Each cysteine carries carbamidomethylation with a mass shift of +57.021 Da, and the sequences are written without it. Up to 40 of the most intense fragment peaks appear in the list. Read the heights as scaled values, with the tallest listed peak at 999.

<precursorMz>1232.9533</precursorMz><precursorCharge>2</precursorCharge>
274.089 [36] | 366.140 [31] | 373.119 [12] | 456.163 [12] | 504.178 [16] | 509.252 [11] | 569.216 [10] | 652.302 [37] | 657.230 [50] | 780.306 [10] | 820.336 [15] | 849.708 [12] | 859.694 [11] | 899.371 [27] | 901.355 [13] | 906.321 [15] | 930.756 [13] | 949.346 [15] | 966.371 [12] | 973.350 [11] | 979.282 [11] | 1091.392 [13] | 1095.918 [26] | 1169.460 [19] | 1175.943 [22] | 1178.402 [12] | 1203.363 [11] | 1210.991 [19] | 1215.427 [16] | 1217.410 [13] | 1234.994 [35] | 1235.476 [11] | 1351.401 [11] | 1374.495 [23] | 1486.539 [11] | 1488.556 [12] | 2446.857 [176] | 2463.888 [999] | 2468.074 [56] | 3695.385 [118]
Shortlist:
- DCLDGTDEANCADESCGSGEFR	probable, 90%
Calculated monoisotopic mass: 2463.8849 Da | Precursor error: +2.9 ppm | Cleavages seen: 6 of 21 | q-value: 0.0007 | Order not fixed by the main ion series: D1-D4, G5-E8, C11-E14, S15-C16, G17-R22
Assigned peaks: 504.178 (b4); 652.302 (y6); 780.306 (y14^2+); 899.371 (y8); 906.321 (b8); 1091.392 (b10); 1374.495 (y12); 1488.556 (y13)

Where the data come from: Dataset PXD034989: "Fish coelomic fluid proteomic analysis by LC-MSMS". The protein sample was treated with trypsin for digestion. The data come from timsTOF Pro.